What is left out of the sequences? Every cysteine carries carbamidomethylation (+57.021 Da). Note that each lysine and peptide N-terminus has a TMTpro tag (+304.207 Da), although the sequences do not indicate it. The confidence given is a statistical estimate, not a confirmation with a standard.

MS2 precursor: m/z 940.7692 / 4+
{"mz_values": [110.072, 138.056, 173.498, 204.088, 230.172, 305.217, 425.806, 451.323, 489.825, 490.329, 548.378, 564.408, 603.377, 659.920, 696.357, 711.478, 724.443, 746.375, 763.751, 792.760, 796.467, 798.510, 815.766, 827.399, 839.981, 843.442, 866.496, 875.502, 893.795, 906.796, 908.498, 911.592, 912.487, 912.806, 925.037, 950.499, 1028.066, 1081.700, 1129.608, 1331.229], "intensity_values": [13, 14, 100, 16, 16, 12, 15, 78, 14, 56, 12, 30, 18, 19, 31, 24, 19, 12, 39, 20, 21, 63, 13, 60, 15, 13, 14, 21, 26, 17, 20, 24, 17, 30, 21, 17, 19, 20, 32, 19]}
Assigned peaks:
- 451.323: y1 +K
- 564.408: y2 +I
- 711.478: y3 +F
- 798.510: y4 +S
- 911.592: y5 +I
- 1081.700: y7 +GL
- 425.806: b2 2+ +KI
- 490.329: b3 2+ +E
- 603.377: b5 2+ +PE
- 659.920: b6 2+ +L
- 724.443: b7 2+ +E
- 796.467: b9 2+ +GS
- 839.981: b10 2+ +S
- 875.502: b11 2+ +A
- 925.037: b12 2+ +V
- 763.751: b16 3+
- 792.760: b17 3+ +S
- 893.795: b20 3+ +STN(+0.98)
- 912.806: b21 3+ +G
- 950.499: b22 3+ +L
- 866.496: b11-H2O 2+
- 110.072: Imm-H
- 305.217: intact tag
Candidate: KIEPELEGSSAVTSHDSSTN(+0.98)GLISFIK
Confidence: 70%
Could also be: KIEPELEGSSAVTSHDSSTNGLISFIK with an M+1 precursor - 20%
Source protein: Glucose-6-phosphate isomerase (Gpi, P06745)
Protein positions: 524-550
Taxon: Mus musculus

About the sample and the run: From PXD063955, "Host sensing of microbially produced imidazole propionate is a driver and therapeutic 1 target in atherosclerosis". The biological source of the sample is Mus musculus. Proteolysis was carried out with trypsin. Measured on Orbitrap Fusion (HCD).